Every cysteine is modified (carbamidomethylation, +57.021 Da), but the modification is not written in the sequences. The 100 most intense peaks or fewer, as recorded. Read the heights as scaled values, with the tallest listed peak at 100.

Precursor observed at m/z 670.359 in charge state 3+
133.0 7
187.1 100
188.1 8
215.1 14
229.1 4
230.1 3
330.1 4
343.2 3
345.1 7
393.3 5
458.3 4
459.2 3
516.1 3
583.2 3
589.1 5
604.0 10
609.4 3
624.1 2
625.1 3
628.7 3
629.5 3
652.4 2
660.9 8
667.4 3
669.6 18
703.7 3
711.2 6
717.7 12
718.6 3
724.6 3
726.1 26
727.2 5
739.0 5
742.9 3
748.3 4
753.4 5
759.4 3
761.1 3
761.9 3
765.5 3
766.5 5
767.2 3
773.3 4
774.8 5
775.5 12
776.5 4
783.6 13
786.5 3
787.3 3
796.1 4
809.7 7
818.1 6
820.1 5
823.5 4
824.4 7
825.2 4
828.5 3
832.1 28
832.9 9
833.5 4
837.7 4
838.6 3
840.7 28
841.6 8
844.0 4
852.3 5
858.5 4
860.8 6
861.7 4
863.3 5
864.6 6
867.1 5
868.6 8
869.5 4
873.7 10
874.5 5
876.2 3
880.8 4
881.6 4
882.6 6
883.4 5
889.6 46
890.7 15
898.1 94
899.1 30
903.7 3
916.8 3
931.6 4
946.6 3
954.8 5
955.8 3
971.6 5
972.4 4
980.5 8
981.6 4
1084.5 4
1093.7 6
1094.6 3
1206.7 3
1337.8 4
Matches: no confident match
Precursor neutral mass: 2008.055 Da

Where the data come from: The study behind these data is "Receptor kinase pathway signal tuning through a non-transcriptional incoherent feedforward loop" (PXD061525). Species of origin: Arabidopsis thaliana. Anti-GFP immunoprecipitation of MAKR5-GFP, SDS-PAGE, in-gel trypsin digestion (5 lane slices for shotgun, or MAKR5 band for phospho analysis); nano-LC C18 on an Orbitrap Fusion, DDA top speed, HCD, ion-trap MS2. For digestion, trypsin was used. Acquired on Orbitrap Fusion. Fragments were measured at unit resolution, so match them within 0.5 m/z.